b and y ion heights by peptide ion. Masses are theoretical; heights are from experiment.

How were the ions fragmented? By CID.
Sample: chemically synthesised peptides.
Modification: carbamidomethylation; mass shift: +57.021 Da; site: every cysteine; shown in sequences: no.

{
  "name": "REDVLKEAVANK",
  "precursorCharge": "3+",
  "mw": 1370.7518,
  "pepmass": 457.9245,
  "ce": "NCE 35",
  "mzs": [143.58,147.11,201.09,261.16,286.15,307.17,332.19,371.22,380.22,401.18,431.26,435.74,436.76,471.26,486.30,500.25,502.30,520.79,543.81,556.31,608.33,613.33,631.34,741.43,759.44],
  "intensities": [1,3,2,5,5,1,14,7,20,47,11,22,54,8,53,25,31,5,3,5,2,100,53,14,9],
  "label": ["b2++","y1","b3++","y2","b2","b5++","y3","b6++","y7++","b3","y4","b7++","y8++","b8++","y9++","b4","y5","b9++","y10++","b10++","y11++","b5","y6","b6","y7"]
}

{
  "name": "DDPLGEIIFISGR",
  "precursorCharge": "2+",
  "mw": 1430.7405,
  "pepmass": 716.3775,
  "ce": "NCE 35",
  "mzs": [232.14,319.17,328.11,432.26,441.20,467.77,498.22,579.32,601.35,627.26,658.86,692.41,740.35,805.49,853.43,934.54,991.56,1000.50,1104.64,1113.58,1200.61,1201.69,1316.72],
  "intensities": [6,19,3,15,7,2,6,41,100,24,12,30,23,24,29,8,22,19,1,25,13,8,1],
  "label": ["y2","y3","b3","y4","b4","y8++","b5","y5","y11++","b6","y12++","y6","b7","y7","b8","y8","y9","b9","y10","b10","b11","y11","y12"]
}

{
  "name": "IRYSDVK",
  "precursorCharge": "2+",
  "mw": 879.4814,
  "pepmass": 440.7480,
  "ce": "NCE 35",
  "mzs": [147.11,246.18,270.19,520.29,611.30,635.31,734.38],
  "intensities": [8,42,1,1,2,100,25],
  "label": ["y1","y2","b2","b4","y5","b5","b6"]
}

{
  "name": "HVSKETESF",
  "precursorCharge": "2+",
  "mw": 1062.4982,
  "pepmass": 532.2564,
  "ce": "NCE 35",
  "mzs": [166.09,237.13,253.12,291.16,324.17,341.68,382.16,406.20,449.72,452.26,463.73,483.21,581.30,612.25,682.35,740.35,811.39,827.38,898.43,926.45],
  "intensities": [11,43,28,2,5,10,3,15,48,7,6,4,5,2,13,9,38,100,8,49],
  "label": ["y1","b2","y2","b5++","b3","b6++","y3","b7++","b8++","b4","y8++","y4","b5","y5","b6","y6","b7","y7","b8","y8"]
}

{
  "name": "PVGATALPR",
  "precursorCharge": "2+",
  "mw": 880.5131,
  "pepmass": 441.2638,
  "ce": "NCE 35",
  "mzs": [175.12,197.13,254.15,272.17,325.19,385.26,392.74,426.23,456.29,497.27,557.34,610.36,628.38,685.40,784.47],
  "intensities": [2,21,7,7,12,7,2,5,13,3,26,3,5,100,8],
  "label": ["y1","b2","b3","y2","b4","y3","y8++","b5","y4","b6","y5","b7","y6","y7","y8"]
}

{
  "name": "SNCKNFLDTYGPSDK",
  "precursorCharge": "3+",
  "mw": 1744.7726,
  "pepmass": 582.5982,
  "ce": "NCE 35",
  "mzs": [175.09,245.61,262.14,302.63,333.66,349.17,362.11,376.16,384.18,432.71,441.70,446.22,490.21,498.24,503.25,540.74,571.77,604.25,622.27,628.79,650.78,666.31,692.84,699.31,742.83,751.32,767.36,772.86,800.34,829.88,864.40,882.38,979.43,995.47,1080.48],
  "intensities": [2,1,5,1,5,1,10,13,10,77,8,23,38,8,100,50,12,9,41,5,15,48,2,4,9,23,25,2,10,1,55,64,7,3,3],
  "label": ["y3++","b4++","y2","b5++","y6++","y3","b3","b6++","y7++","b7++","y8++","y4","b4","y9++","y5","b9++","y10++","b5","b10++","y11++","b11++","y6","y12++","b12++","b13++","b6","y7","y13++","b14++","y14++","b7","y8","b8","y9","b9"]
}

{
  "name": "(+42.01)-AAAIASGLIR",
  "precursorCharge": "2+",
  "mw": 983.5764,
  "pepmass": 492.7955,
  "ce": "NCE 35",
  "mzs": [175.12,185.09,256.13,273.17,288.20,308.69,365.23,369.21,401.29,436.27,440.25,458.31,527.28,545.34,584.30,616.38,697.39,729.46,800.50,810.47,871.54],
  "intensities": [24,10,32,3,44,4,7,68,31,26,64,90,88,86,18,100,47,39,9,40,2],
  "label": ["y1","b2","b3","y5++","y2","y6++","y7++","b4","y3","y9++","b5","y4","b6","y5","b7","y6","b8","y7","y8","b9","y9"]
}

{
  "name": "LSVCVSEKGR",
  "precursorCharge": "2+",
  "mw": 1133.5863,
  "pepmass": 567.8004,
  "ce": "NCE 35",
  "mzs": [175.12,201.12,232.14,300.19,338.19,360.24,418.21,460.22,467.74,480.74,489.28,511.26,559.29,576.31,646.32,675.38,775.37,835.41,903.46,934.48,960.48,1021.51],
  "intensities": [2,7,11,2,2,34,43,6,100,2,11,72,28,58,2,42,4,48,2,16,2,3],
  "label": ["y1","b2","y2","b3","y6++","y3","y7++","b4","y8++","b9++","y4","y9++","b5","y5","b6","y6","b7","y7","b8","y8","b9","y9"]
}